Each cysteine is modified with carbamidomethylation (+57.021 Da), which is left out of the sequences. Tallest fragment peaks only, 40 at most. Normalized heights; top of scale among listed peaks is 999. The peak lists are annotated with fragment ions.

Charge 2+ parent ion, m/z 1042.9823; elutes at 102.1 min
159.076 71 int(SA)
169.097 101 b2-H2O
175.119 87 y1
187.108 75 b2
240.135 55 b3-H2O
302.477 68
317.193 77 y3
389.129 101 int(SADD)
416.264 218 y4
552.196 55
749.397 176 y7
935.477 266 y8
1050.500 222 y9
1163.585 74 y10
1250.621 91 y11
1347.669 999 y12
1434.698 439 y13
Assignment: VSADDYSPSLDWAFDVAAR
Chance of being right: 0.99
PTMs: none
Matched intensity: 96%
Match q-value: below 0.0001

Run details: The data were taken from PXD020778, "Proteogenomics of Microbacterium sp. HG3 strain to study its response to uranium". Taxon: Microbacterium sp. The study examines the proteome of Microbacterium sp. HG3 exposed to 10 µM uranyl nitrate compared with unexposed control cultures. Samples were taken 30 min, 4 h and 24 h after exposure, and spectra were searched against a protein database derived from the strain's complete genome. The protease used was trypsin. MS used: Q Exactive HF.